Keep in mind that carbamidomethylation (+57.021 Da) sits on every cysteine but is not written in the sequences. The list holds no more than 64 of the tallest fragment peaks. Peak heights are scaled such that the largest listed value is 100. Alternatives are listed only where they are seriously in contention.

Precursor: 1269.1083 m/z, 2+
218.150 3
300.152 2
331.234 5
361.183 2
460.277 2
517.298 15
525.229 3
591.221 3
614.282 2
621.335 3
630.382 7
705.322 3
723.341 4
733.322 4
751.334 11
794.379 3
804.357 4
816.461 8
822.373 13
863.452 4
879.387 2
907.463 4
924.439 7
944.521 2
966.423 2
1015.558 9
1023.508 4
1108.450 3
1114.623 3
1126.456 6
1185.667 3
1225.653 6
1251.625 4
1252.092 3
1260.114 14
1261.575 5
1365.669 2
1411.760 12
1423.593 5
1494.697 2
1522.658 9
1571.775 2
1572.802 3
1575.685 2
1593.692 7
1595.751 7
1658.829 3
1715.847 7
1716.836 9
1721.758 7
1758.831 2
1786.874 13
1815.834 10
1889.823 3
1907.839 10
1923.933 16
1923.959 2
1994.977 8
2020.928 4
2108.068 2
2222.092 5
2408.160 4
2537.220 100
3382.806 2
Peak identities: {"218.15": "y2", "331.23": "y3", "460.28": "y4", "517.30": "y5", "630.38": "y6", "816.46": "y7", "944.52": "y8", "1015.56": "y9", "1114.62": "y10", "1185.67": "y11", "1411.76": "y13", "1571.78": "y14", "1658.83": "y15", "1715.85": "y16", "1786.87": "y17", "1923.93": "y18", "1994.98": "y19", "2108.07": "y20", "2222.09": "y21", "2408.16": "y23", "614.28": "b6", "751.33": "b7", "822.37": "b8", "879.39": "b9", "966.42": "b10", "1126.46": "b11", "1423.59": "b14", "1522.66": "b15", "1593.69": "b16", "1721.76": "b17", "1907.84": "b18", "2020.93": "b19", "525.23": "b5-H2O", "733.32": "b7-H2O", "804.36": "b8-H2O", "1108.45": "b11-H2O", "1575.69": "b16-H2O", "1889.82": "b18-H2O", "723.34": "a7", "794.38": "a8", "1260.11": "prec-H2O++", "2537.22": "prec", "1716.84": "y16 M+1"}
Likeliest peptide: EGENLAHAGSCPEAVAQWIGELAK
How sure: 0.99
Molecular formula: C109H169N31O37S; Precursor error: +0.2 ppm; Intensity explained: 82%; Protein match: SCP domain-containing protein (NEMVEDRAFT_v1g243143, A7S659); Location: 86-109

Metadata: The sample was taken from Nematostella vectensis. enzyme=trypsin. The measurements were made on Q Exactive. Processing: isotope clusters collapsed and converted to charge 1; other peaks left as measured.